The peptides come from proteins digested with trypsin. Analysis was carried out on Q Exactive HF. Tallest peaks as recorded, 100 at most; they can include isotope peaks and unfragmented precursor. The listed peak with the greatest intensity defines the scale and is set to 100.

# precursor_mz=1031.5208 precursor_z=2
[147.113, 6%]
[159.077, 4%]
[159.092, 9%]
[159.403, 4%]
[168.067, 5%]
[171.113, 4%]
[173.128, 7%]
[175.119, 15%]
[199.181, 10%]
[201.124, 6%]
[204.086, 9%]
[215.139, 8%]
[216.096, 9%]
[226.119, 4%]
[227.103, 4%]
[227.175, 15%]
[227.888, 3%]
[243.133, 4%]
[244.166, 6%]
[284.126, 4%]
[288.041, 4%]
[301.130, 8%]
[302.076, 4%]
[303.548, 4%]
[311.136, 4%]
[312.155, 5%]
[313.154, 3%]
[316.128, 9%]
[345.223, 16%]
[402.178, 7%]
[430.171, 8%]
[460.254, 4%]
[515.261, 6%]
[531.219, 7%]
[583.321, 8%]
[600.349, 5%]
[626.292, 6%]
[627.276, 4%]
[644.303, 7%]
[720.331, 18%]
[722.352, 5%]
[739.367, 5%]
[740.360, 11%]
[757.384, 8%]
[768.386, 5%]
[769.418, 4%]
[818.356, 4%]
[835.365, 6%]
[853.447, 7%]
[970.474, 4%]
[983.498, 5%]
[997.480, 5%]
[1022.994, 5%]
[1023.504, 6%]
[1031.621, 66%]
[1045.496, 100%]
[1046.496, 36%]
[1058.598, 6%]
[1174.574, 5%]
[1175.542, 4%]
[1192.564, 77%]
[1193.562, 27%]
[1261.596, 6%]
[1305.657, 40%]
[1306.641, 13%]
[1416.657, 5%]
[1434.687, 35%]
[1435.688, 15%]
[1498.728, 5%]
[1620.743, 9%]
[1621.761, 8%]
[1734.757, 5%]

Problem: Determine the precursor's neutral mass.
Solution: It is 2061.027 Da, since (m/z − 1.00728) × 2 gives that value.

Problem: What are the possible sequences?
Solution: ILTNWEIFPLDMEDAVR
Estimated confidence: very strong

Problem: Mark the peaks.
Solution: 159.09: immonium W; 171.11: AV internal; 175.12: y1; 199.18: a2; 215.14: LT internal; 216.10: TN internal; 227.18: b2; 243.13: EI internal; 301.13: NW internal; 316.13: WE internal; 345.22: y3; 402.18: TNW internal; 430.17: NWE internal; 460.25: y4; 515.26: LTNW internal; 531.22: TNWE internal; 720.33: y6; 739.37: b6-H2O; 740.36: b6-NH3; 757.38: b6; 835.37: y7; 853.45: b7-NH3; 1022.99: p-NH3 2+; 1023.50: p-NH3 2+ 13C; 1045.50: y9; 1046.50: y9 13C; 1175.54: y10-NH3; 1192.56: y10; 1193.56: y10 13C; 1305.66: y11; 1416.66: y12-H2O; 1434.69: y12; 1435.69: y12 13C; 1620.74: y13